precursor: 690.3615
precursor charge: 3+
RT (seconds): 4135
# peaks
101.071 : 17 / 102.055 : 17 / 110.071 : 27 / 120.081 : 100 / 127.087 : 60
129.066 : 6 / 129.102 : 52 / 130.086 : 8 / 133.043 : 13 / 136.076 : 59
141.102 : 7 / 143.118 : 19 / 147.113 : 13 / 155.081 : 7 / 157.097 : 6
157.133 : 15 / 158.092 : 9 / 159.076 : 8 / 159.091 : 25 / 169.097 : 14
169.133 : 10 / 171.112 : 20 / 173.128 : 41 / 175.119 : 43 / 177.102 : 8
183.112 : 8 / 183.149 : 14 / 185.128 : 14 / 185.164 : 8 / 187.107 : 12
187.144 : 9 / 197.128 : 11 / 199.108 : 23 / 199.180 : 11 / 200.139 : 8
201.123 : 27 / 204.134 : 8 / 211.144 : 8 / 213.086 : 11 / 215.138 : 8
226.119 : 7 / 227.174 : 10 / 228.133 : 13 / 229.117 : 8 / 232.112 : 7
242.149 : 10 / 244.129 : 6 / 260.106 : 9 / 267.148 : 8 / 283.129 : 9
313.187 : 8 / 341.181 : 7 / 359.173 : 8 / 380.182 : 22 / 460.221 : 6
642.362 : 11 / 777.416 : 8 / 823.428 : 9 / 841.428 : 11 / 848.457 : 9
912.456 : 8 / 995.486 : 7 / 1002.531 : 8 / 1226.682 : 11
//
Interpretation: TVC[+57.0215]VVPAIVAM[+15.9949]ASGIM[+15.9949]VYR [probable, 90%]
Modifications: carbamidomethylation on C3, oxidation on M11 and oxidation on M16
Formula: C90H153N23O26S3
Error: +5.2 ppm
Intensity explained: 24%
Bond coverage: 5 of 18
Taxon: Phaeodactylum tricornutum
Precursor neutral mass: 2068.063 Da
Annotation: 175.119: y1, 841.428: y7, 912.456: y8, 201.123: b2, 460.221: b4, 158.092: y1-NH3, 848.457: y8-CH4SO, 183.112: b2-H2O, 173.128: a2, 359.173: internal-VC[+57.0215]V, 133.043: C(cam) immonium, 136.076: Y immonium

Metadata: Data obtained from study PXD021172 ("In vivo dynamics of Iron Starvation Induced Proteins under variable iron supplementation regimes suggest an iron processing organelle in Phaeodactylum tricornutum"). Organism of origin: Phaeodactylum tricornutum. Sample conditions: material: cells. The protein sample was treated with trypsin for digestion. The spectra were recorded on Q Exactive Plus.